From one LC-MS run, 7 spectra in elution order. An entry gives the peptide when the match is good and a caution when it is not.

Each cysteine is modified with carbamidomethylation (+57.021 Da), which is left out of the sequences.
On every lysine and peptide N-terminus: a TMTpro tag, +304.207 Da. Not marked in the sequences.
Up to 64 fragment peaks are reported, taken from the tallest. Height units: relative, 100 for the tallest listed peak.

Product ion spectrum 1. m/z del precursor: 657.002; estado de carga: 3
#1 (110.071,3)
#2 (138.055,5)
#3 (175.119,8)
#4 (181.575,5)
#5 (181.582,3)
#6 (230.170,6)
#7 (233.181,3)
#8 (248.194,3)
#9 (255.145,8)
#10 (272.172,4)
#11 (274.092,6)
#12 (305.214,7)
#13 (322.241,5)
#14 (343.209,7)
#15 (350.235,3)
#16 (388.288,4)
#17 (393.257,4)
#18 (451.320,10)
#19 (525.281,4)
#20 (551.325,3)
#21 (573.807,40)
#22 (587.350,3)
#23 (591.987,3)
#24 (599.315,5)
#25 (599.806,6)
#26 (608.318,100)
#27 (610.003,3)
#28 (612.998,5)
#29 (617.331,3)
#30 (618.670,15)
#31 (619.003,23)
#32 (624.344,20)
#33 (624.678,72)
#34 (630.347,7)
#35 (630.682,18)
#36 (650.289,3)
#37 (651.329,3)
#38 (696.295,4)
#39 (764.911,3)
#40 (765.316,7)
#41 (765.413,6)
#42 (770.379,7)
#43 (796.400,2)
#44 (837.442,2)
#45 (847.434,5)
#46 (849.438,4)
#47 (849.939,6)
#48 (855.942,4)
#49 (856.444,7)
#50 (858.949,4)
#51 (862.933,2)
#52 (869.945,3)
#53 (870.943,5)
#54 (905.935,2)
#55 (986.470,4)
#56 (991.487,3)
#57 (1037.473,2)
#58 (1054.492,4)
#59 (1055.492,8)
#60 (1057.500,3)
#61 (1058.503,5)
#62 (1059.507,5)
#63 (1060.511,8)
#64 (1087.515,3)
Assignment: RRVS(+79.97)GSATPNSEAPR
Probability correct: 60%
Close rivals: RRVSGSAT(+79.97)PNSEAPR (20%); RRVSGS(+79.97)ATPNSEAPR (10%)
From protein: ATP-dependent RNA helicase DDX51 (Ddx51, Q6P9R1)
Fragment annotation, assuming the first: 175.119: y(1) | 255.145: y(2)-NH3 | 272.172: y(2) | 305.214: tag ion | 343.209: y(3) | 350.235: b(3)-NH3²⁺ | 393.257: b(4)-H3PO4²⁺ | 551.325: b(8)-H3PO4²⁺ | 624.344: prec-H3PO4³⁺ | 651.329: prec-NH3³⁺ | 764.911: b(12)-H3PO4²⁺ | 765.413: b(12)-H3PO4²⁺ 13C | 770.379: y(7)

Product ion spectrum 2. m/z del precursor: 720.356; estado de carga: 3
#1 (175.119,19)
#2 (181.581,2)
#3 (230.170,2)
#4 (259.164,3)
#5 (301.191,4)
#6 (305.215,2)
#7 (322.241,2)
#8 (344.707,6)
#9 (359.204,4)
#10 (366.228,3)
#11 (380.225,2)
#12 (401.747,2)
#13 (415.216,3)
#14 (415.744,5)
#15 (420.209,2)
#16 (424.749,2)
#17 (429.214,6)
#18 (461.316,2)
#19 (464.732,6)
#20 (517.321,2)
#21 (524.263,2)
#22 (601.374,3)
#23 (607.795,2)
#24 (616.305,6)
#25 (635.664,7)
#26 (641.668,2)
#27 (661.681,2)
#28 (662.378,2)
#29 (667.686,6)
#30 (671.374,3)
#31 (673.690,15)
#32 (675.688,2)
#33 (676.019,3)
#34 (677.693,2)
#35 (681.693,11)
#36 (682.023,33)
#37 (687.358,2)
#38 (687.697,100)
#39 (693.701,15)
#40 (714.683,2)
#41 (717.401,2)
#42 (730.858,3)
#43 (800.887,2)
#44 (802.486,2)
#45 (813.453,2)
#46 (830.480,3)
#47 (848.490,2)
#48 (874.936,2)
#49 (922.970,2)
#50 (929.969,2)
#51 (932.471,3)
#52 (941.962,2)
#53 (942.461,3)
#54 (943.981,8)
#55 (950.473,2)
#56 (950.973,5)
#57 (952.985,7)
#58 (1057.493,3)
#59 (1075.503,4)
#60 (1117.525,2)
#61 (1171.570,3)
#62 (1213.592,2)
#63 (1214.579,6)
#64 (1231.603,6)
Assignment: RAS(+79.97)SAAPSGSGEAESVRR
Probability correct: 95%
Close rivals: none found
Elemental formula: C77[13C]7H145N28[15N]2O34P
Calculated mass: 2158.0453 Da
From protein: Pantothenate kinase 2, mitochondrial (Pank2, Q7M753)
Fragment annotation: 175.119: y(1) | 259.164: y(4)²⁺ | 301.191: b(3)-H3PO4²⁺ | 305.215: tag ion | 344.707: b(4)-H3PO4²⁺ | 359.204: y(6)²⁺ | 380.225: b(5)-H3PO4²⁺ | 415.216: y(7)-NH3²⁺ | 415.744: b(6)-H3PO4²⁺ | 420.209: b(5)-H2O²⁺ | 429.214: b(5)²⁺ | 461.316: b(1) | 464.732: b(6)²⁺ | 517.321: y(4) | 524.263: y(10)²⁺ | 601.374: b(3)-H3PO4 | 607.795: y(12)-NH3²⁺ | 616.305: y(12)²⁺ | 687.697: prec-H3PO4³⁺ | 714.683: prec-NH3³⁺ | 717.401: y(6) | 730.858: y(15)²⁺ | 800.887: y(17)-H3PO4²⁺ | 830.480: b(6)-H3PO4 | 943.981: b(17)-H3PO4²⁺ | 1117.525: y(11)-NH3 | 1213.592: y(12)-H2O | 1214.579: y(12)-NH3 | 1231.603: y(12)

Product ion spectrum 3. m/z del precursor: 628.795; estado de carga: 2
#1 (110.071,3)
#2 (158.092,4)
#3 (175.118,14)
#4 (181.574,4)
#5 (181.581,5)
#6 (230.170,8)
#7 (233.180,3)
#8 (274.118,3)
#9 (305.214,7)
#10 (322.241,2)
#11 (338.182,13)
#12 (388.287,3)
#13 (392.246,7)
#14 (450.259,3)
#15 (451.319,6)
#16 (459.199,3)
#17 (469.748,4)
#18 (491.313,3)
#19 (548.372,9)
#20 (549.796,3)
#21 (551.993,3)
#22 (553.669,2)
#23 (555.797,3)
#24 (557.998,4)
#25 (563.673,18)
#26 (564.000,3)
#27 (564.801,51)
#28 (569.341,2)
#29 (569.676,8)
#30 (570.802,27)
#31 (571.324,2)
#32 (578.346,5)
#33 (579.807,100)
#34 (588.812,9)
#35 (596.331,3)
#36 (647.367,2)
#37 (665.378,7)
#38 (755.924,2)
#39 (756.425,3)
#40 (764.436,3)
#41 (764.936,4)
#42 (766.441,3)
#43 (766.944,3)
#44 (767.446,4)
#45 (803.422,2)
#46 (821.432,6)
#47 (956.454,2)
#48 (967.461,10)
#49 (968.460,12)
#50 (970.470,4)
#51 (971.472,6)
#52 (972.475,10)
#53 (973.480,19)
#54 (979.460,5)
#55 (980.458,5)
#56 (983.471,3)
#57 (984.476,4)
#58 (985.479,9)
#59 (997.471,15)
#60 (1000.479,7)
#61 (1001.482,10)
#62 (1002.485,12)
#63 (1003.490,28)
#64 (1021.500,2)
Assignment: SVSSSS(+79.97)YR
Probability correct: 70%
Close rivals: SVSSS(+79.97)SYR (20%)
From protein: Vimentin (Vim, P20152)
Fragment annotation, assuming the first: 158.092: y(1)-NH3 | 175.118: y(1) | 305.214: tag ion | 338.182: y(2) | 392.246: b(1) | 491.313: b(2) | 578.346: b(3) | 579.807: prec-H3PO4²⁺ | 647.367: b(4)-H2O | 665.378: b(4) | 821.432: b(6)-H3PO4

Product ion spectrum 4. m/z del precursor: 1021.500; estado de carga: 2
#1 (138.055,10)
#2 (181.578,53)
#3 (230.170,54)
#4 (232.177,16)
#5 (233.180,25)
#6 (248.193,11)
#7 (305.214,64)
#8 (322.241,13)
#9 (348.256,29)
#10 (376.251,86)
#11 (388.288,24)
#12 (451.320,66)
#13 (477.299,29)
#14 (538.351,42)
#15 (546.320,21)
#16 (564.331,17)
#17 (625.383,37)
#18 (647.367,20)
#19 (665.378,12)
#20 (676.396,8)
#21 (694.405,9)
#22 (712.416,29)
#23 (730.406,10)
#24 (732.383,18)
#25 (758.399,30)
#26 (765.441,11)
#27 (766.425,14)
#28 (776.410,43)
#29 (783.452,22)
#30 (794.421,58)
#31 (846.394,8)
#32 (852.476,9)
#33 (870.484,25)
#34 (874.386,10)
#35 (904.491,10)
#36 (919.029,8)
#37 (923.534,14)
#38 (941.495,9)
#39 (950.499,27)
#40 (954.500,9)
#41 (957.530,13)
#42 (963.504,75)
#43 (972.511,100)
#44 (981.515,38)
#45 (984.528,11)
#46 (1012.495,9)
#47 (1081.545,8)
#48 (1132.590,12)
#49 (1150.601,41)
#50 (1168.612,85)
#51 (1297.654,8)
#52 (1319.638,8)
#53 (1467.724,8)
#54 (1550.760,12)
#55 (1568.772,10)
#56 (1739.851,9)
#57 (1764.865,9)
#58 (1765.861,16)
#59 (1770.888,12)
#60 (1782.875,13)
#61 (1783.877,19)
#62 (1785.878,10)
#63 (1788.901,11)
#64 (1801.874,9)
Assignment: ATSTEPS(+79.97)NSASSSK
Probability correct: 80%
Close rivals: ATST(+79.97)EPSNSASSSK (20%)
From protein: UBX domain-containing protein 4 (Ubxn4, Q8VCH8)
Fragment annotation, assuming the first: 305.214: tag ion | 348.256: a(1) | 376.251: b(1) | 451.320: y(1) | 477.299: b(2) | 538.351: y(2) | 546.320: b(3)-H2O | 564.331: b(3) | 625.383: y(3) | 647.367: b(4)-H2O | 665.378: b(4) | 694.405: y(4)-H2O | 712.416: y(4) | 765.441: y(5)-H2O | 766.425: y(5)-NH3 | 776.410: b(5)-H2O | 783.452: y(5) | 794.421: b(5) | 852.476: y(6)-H2O | 870.484: y(6) | 972.511: prec-H3PO4²⁺ | 984.528: y(7) | 1012.495: prec-H2O²⁺ | 1150.601: y(9)-H3PO4 | 1319.638: b(11)-H3PO4 | 1467.724: y(12)-H3PO4 | 1568.772: y(13)-H3PO4

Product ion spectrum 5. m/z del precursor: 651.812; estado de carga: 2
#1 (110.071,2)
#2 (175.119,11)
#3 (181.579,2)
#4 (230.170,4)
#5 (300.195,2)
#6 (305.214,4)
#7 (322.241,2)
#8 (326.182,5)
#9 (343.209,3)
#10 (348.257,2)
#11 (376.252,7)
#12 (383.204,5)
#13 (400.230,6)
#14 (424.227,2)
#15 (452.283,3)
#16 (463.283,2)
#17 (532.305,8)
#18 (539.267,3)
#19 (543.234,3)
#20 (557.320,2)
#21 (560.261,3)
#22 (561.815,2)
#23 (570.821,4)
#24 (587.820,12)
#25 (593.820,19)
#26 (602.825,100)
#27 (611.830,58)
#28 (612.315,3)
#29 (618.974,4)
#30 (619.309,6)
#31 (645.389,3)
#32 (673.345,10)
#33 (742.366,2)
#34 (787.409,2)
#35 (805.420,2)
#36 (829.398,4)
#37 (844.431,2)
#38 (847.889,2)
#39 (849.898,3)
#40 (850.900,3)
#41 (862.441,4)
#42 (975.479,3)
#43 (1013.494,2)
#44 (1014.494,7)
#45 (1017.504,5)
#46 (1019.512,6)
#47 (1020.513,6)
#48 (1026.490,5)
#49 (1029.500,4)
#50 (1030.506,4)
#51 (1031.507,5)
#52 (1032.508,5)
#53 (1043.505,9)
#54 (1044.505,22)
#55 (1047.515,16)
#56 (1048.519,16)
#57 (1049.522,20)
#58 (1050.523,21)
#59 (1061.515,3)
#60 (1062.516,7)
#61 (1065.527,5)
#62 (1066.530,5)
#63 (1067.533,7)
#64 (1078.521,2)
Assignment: ASS(+79.97)LCGPAR
Probability correct: 98%
Close rivals: none found
Elemental formula: C44[13C]7H89N14[15N]2O19PS
Calculated mass: 1301.6124 Da
From protein: Rho GTPase-activating protein 27 (Arhgap27, A2AB59)
Fragment annotation: 175.119: y(1) | 305.214: tag ion | 326.182: y(3)-NH3 | 343.209: y(3) | 348.257: a(1) | 376.252: b(1) | 383.204: y(4)-NH3 | 400.230: y(4) | 463.283: b(2) | 532.305: b(3)-H3PO4 | 543.234: y(5)-NH3 | 560.261: y(5) | 602.825: prec-H3PO4²⁺ | 645.389: b(4)-H3PO4 | 673.345: y(6) | 742.366: y(7)-H3PO4 | 805.420: b(5)-H3PO4 | 829.398: y(8)-H3PO4 | 862.441: b(6)-H3PO4

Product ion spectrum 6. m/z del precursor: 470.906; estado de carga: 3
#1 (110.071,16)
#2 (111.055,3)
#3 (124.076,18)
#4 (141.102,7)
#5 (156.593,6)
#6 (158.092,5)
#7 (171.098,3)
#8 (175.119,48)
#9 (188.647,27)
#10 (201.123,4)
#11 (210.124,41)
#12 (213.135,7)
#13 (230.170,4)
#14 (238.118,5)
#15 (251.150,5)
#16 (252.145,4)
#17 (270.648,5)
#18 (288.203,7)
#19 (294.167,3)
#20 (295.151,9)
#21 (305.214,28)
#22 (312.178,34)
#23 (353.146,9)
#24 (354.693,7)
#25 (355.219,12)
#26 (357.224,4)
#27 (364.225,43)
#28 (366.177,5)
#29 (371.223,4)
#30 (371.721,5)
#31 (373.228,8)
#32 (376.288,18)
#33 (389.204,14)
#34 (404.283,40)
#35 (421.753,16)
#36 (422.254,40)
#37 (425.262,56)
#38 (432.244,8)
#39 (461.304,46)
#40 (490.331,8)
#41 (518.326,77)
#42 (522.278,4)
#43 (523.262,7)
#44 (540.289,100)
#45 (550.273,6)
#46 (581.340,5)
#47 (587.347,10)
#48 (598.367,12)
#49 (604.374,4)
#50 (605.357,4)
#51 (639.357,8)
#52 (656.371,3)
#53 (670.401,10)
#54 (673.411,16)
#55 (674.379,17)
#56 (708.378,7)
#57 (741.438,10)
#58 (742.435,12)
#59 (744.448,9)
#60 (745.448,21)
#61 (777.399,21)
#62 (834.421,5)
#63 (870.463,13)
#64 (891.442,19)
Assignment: VGGSS(+79.97)VDLHR
Probability correct: 99%
Close rivals: none found
Elemental formula: C50[13C]7H97N16[15N]2O21P
Calculated mass: 1409.6989 Da
Fragment annotation: 110.071: imm(H) | 156.593: y(2)²⁺ | 158.092: y(1)-NH3 | 175.119: y(1) | 213.135: y(3)²⁺ | 251.150: LH internal | 270.648: y(4)²⁺ | 294.167: y(2)-H2O | 295.151: y(2)-NH3 | 305.214: tag ion | 312.178: y(2) | 354.693: y(6)-H3PO4²⁺ | 366.177: DLH internal | 376.288: a(1) | 404.283: b(1) | 425.262: y(3) | 461.304: b(2) | 490.331: a(3) | 518.326: b(3) | 522.278: y(4)-H2O | 523.262: y(4)-NH3 | 540.289: y(4) | 587.347: b(4)-H2O | 605.357: b(4) | 639.357: y(5) | 674.379: b(5)-H3PO4 | 708.378: y(6)-H3PO4

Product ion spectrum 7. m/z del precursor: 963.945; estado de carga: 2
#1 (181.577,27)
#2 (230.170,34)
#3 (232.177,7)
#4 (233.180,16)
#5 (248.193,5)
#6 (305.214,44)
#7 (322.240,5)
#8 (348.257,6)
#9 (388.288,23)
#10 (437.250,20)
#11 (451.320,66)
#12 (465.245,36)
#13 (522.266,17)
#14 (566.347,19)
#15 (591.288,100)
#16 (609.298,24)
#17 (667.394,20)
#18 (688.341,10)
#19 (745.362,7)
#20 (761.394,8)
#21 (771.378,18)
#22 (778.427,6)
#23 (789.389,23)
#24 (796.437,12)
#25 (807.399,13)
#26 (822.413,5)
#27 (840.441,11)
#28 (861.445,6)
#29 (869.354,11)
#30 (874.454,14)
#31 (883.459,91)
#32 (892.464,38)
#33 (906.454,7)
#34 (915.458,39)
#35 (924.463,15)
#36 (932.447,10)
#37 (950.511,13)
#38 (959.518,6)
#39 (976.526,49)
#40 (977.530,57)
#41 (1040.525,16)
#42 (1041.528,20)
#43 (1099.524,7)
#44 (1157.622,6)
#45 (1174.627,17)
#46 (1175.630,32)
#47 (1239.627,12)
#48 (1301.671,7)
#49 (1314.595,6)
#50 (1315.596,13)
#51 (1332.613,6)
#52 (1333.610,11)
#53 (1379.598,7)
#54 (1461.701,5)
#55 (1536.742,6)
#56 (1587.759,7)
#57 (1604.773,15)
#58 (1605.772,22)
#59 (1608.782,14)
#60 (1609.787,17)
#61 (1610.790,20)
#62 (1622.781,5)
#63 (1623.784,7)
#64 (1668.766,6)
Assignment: CGSPT(+79.97)PM(+15.99)ETDK
Probability correct: 60%
Close rivals: CGS(+79.97)PTPM(+15.99)ETDK (35%)
From protein: Kinase (Itpkb, B2RXC2)
Fragment annotation, assuming the first: 305.214: tag ion | 437.250: a(1) | 451.320: y(1) | 465.245: b(1) | 522.266: b(2) | 566.347: y(2) | 591.288: b(3)-H2O | 609.298: b(3) | 667.394: y(3) | 688.341: b(4)-H2O | 778.427: y(4)-H2O | 789.389: b(5)-H3PO4 | 796.437: y(4) | 869.354: b(5)-H2O | 976.526: y(6)-CH4SO | 977.530: y(6)-CH4SO 13C | 1040.525: y(6) | 1041.528: y(6) 13C

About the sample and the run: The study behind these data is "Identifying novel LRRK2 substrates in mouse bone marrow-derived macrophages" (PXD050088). Organism(s): Mus musculus. Experimental condition: material: bone marrow-derived macrophages. Digested with trypsin. The spectra come from Orbitrap Eclipse, and fragmentation was by HCD.